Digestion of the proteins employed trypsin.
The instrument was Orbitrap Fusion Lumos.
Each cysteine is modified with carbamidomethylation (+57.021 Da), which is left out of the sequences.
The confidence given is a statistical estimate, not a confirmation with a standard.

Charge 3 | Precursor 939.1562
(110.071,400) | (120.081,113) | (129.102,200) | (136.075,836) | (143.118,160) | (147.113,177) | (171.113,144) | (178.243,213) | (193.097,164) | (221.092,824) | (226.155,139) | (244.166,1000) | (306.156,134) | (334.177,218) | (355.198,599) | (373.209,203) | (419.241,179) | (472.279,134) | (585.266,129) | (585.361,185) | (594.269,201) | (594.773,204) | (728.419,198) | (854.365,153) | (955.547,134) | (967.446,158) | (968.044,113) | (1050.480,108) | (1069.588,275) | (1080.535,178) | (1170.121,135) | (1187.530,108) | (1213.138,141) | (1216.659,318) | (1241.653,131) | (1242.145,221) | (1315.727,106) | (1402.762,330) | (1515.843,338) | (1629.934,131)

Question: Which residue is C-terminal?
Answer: Lysine, written K.

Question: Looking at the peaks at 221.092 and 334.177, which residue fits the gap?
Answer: The gap is 113.085, which matches leucine or isoleucine (L/I), residue mass 113.084.

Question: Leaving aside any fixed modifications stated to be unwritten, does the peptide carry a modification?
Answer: Yes. Present: methylation on E21.

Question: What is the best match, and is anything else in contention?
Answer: {"YGLGSSDTTPAHIISVFNNLE(me)LVEPK": "fairly confident, 90%"}

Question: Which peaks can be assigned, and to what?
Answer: H immonium at 110.07, F immonium at 120.08, y1-18 at 129.10, Y immonium at 136.08, int. GL-28 at 143.12, y1 at 147.11, int. GL at 171.11, a2 at 193.10, b2 at 221.09, y2-18 at 226.16, y2 at 244.17, int. PAH at 306.16, b3 at 334.18, y3-18 at 355.20, y3 at 373.21, int. PAHI at 419.24, y4 at 472.28, b12-18(2+) at 585.27, y5 at 585.36, b12(2+) at 594.27, b12(2+) isotope at 594.77, y6 at 728.42, y8 at 955.55, b11 at 1050.48, y9 at 1069.59, b12 at 1187.53, y22(2+) at 1213.14, y10 at 1216.66, y23(2+) at 1241.65, y23(2+) isotope at 1242.15, y11 at 1315.73, y12 at 1402.76, y13 at 1515.84

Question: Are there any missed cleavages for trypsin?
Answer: None present.